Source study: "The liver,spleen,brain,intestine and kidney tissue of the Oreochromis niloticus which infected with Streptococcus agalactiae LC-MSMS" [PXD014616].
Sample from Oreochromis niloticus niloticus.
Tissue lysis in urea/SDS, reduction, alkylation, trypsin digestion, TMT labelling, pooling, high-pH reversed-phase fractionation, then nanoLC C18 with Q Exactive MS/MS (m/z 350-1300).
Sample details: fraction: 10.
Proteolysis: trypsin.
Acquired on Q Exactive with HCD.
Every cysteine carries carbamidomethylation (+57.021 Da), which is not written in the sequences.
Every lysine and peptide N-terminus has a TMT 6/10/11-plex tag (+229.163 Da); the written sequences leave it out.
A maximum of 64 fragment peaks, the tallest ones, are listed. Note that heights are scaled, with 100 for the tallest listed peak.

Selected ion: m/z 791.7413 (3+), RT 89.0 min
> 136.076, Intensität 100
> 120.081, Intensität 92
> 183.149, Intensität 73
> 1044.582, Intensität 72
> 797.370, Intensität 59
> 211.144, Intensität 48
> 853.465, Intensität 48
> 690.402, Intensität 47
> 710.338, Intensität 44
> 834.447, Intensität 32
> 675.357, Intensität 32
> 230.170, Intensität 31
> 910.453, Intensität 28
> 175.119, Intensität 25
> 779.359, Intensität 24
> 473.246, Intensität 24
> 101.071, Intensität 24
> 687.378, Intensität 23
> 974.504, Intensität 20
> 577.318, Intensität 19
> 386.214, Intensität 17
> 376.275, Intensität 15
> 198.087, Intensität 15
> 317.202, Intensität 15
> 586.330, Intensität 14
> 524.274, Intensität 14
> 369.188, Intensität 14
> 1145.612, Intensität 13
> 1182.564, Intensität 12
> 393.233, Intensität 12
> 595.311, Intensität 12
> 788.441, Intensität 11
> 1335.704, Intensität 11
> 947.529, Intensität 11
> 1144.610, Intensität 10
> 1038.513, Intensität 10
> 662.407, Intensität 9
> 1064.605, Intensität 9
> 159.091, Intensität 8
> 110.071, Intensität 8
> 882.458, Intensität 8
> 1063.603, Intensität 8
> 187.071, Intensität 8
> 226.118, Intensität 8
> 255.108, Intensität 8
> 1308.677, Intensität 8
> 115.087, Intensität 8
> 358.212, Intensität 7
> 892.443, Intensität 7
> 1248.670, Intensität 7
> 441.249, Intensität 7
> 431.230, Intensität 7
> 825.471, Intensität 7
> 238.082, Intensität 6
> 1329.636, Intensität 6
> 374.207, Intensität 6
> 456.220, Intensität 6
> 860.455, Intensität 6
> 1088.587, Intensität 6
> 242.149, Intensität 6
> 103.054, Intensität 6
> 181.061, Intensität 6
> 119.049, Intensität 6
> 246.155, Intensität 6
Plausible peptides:
  YMADSLQSGFPLFTLSPNR	almost certain, 99%
Precursor error: -0.7 ppm | Cleavages seen: 17 of 18 | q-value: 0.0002 | Source protein: Uncharacterized LOC100691815 (LOC100691815, A0A669BZ86) | Protein positions: 131-149 | Organism: Oreochromis niloticus
Assignments:
101.07,Imm-Q
120.08,Imm-F
136.08,Imm-Y
175.12,y1
183.15,int(PL-CO)
187.07,int(AD)
211.14,int(PL)
230.17,intact tag
242.15,int(LQ)
358.21,int(FPL)
369.19,y3-NH3
386.21,y3
393.23,b1
456.22,y4-NH3
473.25,y4
524.27,b2
586.33,y5
595.31,b3
687.38,y6
710.34,b4
779.36,b5-H2O
797.37,b5
834.45,y7
882.46,a6
892.44,b6-H2O
910.45,b6
947.53,y8
1038.51,b7
1044.58,y9
1182.56,b9
1248.67,y11
1329.64,b10
1335.70,y12